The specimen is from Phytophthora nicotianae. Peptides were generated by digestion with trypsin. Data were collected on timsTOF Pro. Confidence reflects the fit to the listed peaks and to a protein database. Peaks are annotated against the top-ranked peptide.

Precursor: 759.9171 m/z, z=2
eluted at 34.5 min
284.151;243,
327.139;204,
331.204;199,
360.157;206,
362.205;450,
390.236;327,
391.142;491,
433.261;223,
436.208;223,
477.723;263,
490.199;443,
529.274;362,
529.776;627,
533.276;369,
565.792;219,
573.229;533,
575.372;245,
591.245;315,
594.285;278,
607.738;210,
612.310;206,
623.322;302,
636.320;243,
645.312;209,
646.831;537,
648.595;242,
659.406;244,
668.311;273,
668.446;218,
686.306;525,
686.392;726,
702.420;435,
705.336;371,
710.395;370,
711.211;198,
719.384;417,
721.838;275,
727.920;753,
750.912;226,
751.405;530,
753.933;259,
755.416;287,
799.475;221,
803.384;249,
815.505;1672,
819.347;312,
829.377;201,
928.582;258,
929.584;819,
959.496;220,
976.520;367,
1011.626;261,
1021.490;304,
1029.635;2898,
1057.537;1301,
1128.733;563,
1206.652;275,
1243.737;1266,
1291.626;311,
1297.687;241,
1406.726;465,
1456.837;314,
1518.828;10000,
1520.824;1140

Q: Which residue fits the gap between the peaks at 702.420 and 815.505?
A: Gap 113.085: leucine or isoleucine (L/I), residue mass 113.084.

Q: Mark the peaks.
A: 362.205: y4; 702.420: y7 +QLV; 815.505: y8 +L; 928.582: y9 +I; 1029.635: y10 +T; 1243.737: y12 +DV; 686.392: y13²⁺ +Q; 490.199: b4; 591.245: b5 +T; 1011.626: y10-H2O; 573.229: b5-H2O; 686.306: b6-H2O; 1297.687: b12-H2O; 727.920: p-CH4SO²⁺; 750.912: p-H2O²⁺; 751.405: p-NH3²⁺; 1518.828: p

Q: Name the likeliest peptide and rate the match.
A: M[Oxidation]QDVTILQLVSAGK, firm

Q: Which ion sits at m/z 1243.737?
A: m/z 1243.737: y12, the last 12 residues (DVTILQLVSAGK), charge 1+.

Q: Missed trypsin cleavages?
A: The peptide contains none.

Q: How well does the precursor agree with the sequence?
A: The calculated m/z is 759.9134, so the error is +4.8 ppm.

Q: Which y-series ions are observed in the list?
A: y4, y7, y8, y9, y10, y12 and y13.